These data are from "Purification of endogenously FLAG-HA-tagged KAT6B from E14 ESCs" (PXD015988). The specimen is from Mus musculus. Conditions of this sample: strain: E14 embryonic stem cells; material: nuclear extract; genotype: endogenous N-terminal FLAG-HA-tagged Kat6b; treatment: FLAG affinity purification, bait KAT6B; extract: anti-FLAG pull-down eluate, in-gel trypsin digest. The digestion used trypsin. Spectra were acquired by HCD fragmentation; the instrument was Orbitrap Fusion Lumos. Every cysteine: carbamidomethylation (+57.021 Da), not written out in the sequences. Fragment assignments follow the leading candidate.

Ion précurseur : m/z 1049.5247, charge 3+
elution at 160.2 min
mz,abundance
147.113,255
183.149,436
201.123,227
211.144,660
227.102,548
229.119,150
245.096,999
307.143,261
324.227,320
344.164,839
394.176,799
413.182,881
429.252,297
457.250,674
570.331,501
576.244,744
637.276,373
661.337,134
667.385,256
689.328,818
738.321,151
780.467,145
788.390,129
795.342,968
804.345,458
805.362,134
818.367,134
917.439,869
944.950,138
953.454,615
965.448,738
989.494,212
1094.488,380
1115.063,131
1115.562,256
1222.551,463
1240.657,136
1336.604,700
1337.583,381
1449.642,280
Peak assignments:
m/z 147.113: y1 +K
m/z 307.143: y2 +C
m/z 394.176: y3 +S
m/z 637.276: y5 +GW
m/z 738.321: y6 +T
m/z 795.342: y7 +G
m/z 965.448: y9 +GI
m/z 1094.488: y10 +E
m/z 1222.551: y12 +GA
m/z 1336.604: y13 +N
m/z 953.454: y18++
m/z 1115.063: y21++ +PII
m/z 229.119: b2 +VE
m/z 804.345: b6
m/z 917.439: b7 +I
m/z 1240.657: b10 +PII
m/z 944.950: y18-NH3++
m/z 201.123: a2
m/z 183.149: IP-CO internal
m/z 211.144: IP internal
m/z 227.102: EP internal
m/z 245.096: PM(+15.99) internal
m/z 324.227: IPI internal
m/z 344.164: PM(+15.99)V internal
m/z 413.182: PEW internal
m/z 457.250: IPM(+15.99)V internal
m/z 570.331: PM(+15.99)VLI internal
m/z 576.244: PEWY internal
m/z 667.385: PIIPM(+15.99)V internal
m/z 689.328: PEWYI internal
m/z 1115.562: y21++ iso1
Candidate peptides:
1. VEPEWYIPIIPM(+15.99)VLINGAEGIGTGWSCK with an M+1 precursor | 50%
2. VEPEWYIPIIPM(+15.99)VLIN(+0.98)GAEGIGTGWSCK | 35%
Deamidation and a 13C precursor both add about 1 Da.
Taxon: Mus musculus